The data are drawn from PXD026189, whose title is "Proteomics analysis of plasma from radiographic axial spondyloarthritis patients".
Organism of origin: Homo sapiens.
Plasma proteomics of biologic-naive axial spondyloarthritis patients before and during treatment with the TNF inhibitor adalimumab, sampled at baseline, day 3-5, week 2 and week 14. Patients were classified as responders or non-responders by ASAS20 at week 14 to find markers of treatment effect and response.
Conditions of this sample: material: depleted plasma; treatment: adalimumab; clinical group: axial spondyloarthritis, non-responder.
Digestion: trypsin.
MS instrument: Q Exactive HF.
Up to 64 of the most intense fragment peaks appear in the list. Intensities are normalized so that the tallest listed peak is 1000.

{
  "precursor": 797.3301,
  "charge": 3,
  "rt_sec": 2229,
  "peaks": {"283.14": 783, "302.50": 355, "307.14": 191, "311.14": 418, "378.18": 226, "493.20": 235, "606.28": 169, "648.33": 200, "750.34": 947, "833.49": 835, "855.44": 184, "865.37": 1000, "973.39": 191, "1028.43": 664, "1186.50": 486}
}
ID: FYEKEM[+15.9949]EC[+57.0215]AGTYDGSIDAC[+57.0215]K, 90%
Elemental formula: C100H148N24O38S3 | Monoisotopic mass: 2388.9549 Da | Mass error: +5.7 ppm | Cleavages seen: 10 of 19 | From protein: Complement factor I (CFI, P05156) | Species: Homo sapiens | Precursor neutral mass: 2388.968 Da
Assigned peaks: 307.14 y(2), 378.18 y(3), 493.20 y(4), 606.28 y(5), 750.34 y(7), 865.37 y(8), 1028.43 y(9), 1186.50 y(11), 311.14 b(2), 973.39 b(7), 283.14 a(2)